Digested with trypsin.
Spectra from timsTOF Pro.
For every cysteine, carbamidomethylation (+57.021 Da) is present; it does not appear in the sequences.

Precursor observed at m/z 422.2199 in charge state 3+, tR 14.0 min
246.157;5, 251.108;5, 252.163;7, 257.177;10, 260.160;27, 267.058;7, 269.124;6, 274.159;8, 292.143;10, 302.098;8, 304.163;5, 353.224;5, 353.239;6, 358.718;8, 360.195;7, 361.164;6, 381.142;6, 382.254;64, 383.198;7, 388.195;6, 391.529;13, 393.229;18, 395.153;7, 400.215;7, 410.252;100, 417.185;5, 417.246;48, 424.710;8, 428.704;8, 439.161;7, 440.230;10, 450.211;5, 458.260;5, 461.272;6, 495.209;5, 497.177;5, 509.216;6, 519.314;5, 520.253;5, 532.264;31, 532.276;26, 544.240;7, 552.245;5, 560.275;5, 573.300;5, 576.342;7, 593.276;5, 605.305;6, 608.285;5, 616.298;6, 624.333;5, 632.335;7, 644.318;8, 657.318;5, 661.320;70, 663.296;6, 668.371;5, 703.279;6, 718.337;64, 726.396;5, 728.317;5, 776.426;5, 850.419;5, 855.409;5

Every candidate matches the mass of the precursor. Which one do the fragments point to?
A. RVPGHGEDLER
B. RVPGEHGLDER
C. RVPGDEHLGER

A, that is, RVPGHGEDLER. Matching b and y ions: 10 for A, 5 for B and 4 for C.

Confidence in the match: 99%
Identified fragments:
m/z 274.159: b5++
m/z 292.143: int(PGH)
m/z 302.098: int(GED)
m/z 304.163: y2
m/z 353.224: b3
m/z 393.229: b4-NH3
m/z 400.215: y3-NH3
m/z 410.252: b4
m/z 417.246: y3
m/z 424.710: b8++
m/z 439.161: int(HGED)
m/z 532.276: y4
m/z 661.320: y5
m/z 718.337: y6
m/z 855.409: y7